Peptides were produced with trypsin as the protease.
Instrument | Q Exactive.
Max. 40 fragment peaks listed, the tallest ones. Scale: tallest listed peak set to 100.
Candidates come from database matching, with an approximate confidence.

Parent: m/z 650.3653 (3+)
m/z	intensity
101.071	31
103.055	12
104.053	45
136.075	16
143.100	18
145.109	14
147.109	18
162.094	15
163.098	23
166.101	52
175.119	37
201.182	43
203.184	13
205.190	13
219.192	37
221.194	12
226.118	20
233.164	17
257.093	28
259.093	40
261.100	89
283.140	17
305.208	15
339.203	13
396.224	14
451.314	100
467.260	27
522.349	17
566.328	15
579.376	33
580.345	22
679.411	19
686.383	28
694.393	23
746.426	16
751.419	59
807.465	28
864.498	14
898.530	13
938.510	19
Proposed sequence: LAGPQLVQMFIGDGAK(+304.21) [confident, 99%]
PTMs: an iTRAQ 8-plex tag on K16 | Share of listed intensity explained: 49% | Backbone bonds with an ion: 12 of 15 | Residues whose order the peaks leave open: L1-P4
Labelled peaks:
* 101.071 = Q immonium
* 104.053 = M immonium
* 226.118 = AGP internal
* 283.140 = GPQ internal
* 305.208 = intact tag
* 339.203 = b4
* 396.224 = GPQL internal
* 451.314 = y1
* 467.260 = b5
* 522.349 = y2
* 566.328 = PQLVQ internal
* 579.376 = y3
* 580.345 = b6
* 679.411 = b7
* 694.393 = y4
* 751.419 = y5
* 807.465 = b8
* 864.498 = y6
* 938.510 = b9